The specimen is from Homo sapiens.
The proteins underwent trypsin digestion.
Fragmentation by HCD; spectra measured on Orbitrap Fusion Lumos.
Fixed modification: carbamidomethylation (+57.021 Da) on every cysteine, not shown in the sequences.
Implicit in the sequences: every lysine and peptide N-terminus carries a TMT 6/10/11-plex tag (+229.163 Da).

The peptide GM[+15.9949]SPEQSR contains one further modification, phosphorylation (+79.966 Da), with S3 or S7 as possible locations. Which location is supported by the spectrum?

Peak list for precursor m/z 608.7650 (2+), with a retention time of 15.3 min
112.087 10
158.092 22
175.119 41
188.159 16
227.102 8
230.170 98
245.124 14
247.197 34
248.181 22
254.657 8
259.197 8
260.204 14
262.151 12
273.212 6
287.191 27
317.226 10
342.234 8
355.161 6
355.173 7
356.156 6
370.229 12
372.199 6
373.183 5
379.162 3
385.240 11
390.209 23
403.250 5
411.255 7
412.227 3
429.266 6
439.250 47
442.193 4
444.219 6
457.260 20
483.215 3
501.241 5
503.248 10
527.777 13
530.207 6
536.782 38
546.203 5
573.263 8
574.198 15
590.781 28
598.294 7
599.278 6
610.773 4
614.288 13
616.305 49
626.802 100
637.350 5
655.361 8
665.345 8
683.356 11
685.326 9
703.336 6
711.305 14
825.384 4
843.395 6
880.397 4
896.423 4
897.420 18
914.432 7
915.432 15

The modification is located at S3, i.e. GM[+15.9949]S[+79.9663]PEQSR. S3 fits y2 at 262.151, y3 at 390.209 and y5 at 616.305; the alternative, S7, fails to.

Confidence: 0.99
Fragment assignments:
ion	m/z
R-NH3 immonium	112.087
y1-NH3	158.092
y1	175.119
cleaved tag	230.170
y2-NH3	245.124
a1	259.197
y2	262.151
b1	287.191
internal PEQ	355.161
b2-CH4SO	370.229
y3-H2O	372.199
y3-NH3	373.183
y3	390.209
internal PEQS	442.193
y4-H2O	501.241
b3-H3PO4	503.248
y5-H2O	598.294
y5-NH3	599.278
y5	616.305
y6-H3PO4	685.326